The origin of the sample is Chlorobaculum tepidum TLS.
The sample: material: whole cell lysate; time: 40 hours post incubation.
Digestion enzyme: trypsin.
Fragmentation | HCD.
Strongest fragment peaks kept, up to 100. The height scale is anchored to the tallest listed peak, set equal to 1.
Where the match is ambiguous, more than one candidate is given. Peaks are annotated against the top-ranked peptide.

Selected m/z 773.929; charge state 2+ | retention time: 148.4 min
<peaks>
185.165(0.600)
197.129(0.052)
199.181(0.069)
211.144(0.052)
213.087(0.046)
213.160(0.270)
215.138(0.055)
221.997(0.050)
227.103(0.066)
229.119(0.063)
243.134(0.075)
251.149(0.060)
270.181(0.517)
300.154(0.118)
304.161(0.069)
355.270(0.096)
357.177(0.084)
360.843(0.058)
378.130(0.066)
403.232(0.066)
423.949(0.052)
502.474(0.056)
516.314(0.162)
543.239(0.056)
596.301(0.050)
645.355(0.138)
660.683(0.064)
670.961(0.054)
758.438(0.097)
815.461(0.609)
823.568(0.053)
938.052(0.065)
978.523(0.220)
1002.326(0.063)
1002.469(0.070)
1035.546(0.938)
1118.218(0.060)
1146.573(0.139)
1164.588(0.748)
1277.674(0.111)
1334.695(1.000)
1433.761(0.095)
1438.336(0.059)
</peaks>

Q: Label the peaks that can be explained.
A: 304.161: y2 +ER, 403.232: y3 +V, 516.314: y4 +I, 645.355: y5 +E, 758.438: y6 +L, 815.461: y7 +G, 978.523: y8 +Y, 1035.546: y9 +G, 1164.588: y10 +E, 1277.674: y11 +L, 1334.695: y12 +G, 1433.761: y13 +V, 213.160: b2 +IV, 270.181: b3 +G, 1146.573: y10-H2O, 185.165: a2, 215.138: int LE-CO, 229.119: int VE, 243.134: int LE, 300.154: int GLE, 357.177: int GLEG

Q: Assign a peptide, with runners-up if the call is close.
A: IVGLEGYGLEIVER (99%)